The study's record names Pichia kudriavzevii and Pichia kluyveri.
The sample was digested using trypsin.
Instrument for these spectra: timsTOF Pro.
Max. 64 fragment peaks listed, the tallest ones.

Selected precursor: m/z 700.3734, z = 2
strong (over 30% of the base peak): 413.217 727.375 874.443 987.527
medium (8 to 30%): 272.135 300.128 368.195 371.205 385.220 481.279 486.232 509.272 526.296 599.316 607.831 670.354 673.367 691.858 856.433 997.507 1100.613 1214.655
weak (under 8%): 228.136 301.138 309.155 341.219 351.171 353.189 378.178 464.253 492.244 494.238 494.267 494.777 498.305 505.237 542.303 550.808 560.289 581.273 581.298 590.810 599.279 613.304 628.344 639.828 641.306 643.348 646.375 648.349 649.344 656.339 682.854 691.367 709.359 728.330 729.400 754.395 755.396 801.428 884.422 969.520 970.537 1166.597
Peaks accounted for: 228.136 -> NI internal, 272.135 -> a3, 300.128 -> b3, 341.219 -> NIL internal, 371.205 -> y3, 385.220 -> a4, 413.217 -> b4, 486.232 -> y4, 494.267 -> y9²⁺, 498.305 -> a5, 509.272 -> b5-NH3, 526.296 -> b5, 550.808 -> y10²⁺, 599.316 -> y5, 607.831 -> y11²⁺, 643.348 -> y12²⁺, 656.339 -> b6-NH3, 670.354 -> y6, 673.367 -> b6, 691.367 -> p-H2O²⁺, 691.858 -> p-NH3²⁺, 709.359 -> y7-H2O, 727.375 -> y7, 801.428 -> b8, 856.433 -> y8-H2O, 874.443 -> y8, 969.520 -> y9-H2O, 987.527 -> y9, 1100.613 -> y10, 1166.597 -> b11, 1214.655 -> y11
Hits:
  NANILFGAIDHSK: 0.99
Modifications: none | Elemental formula: C62H98N18O19 | Calculated monoisotopic mass: 1398.7256 Da | Share of listed intensity explained: 82%